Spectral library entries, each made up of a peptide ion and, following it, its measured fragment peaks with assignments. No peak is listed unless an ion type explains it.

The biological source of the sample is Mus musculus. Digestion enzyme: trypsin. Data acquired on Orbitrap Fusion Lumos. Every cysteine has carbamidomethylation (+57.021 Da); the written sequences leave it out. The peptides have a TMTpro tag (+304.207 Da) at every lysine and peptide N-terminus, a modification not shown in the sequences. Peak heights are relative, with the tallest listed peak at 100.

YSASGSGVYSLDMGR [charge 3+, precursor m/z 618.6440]
104.054	11	immonium M
136.076	100	immonium Y
158.094	10	y1-NH3+
175.119	36	y1+
215.115	9	y2-NH3+
232.142	8	y2+
305.215	44	intact tag
346.158	9	y3-NH3+
363.182	57	y3+
468.279	28	b1+
478.215	11	y4+
537.302	12	b2-H2O+
555.313	28	b2+
591.290	9	y5+
626.347	36	b3+
678.326	64	y6+
713.380	15	b4+
770.399	18	b5+
841.388	62	y7+
896.436	10	b7-H2O+
914.458	43	b7+
Confidence: almost certain

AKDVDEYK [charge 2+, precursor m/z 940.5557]
305.216	43	intact tag
348.259	9	a1+
376.255	32	b1+
451.321	47	y1+
569.347	10	b5++
614.389	42	y2+
633.866	6	b6++
725.420	7	y3-H2O+
743.431	55	y3+
762.434	7	int(KDVD)
780.559	12	a2+
808.557	33	b2+
858.453	26	y4+
923.585	100	b3+
931.537	6	parent-H2O++
957.523	28	y5+
1022.662	23	b4+
1072.554	18	y6+
1137.684	74	b5+
1238.735	9	a6+
1266.719	44	b6+
1429.786	16	b7+
1504.847	9	y7+
Confidence: almost certain

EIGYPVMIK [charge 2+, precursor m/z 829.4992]
136.077	9	immonium Y
169.134	9	int(PV-CO)
197.130	14	int(PV)
305.215	23	intact tag
328.169	15	int(PVM)
406.264	23	a1+
417.211	3	int(GYPV)
434.259	79	b1+
451.323	71	y1+
519.346	16	a2+
547.343	37	b2+
564.406	29	y2+
604.365	74	b3+
695.446	50	y3+
739.433	68	a4+
767.429	100	b4+
794.516	9	y4+
864.482	9	b5+
891.569	73	y5+
935.559	6	a6+
963.549	29	b6+
1094.588	15	b7+
1111.651	10	y7+
1207.674	5	b8+
1224.732	6	y8+
Confidence: almost certain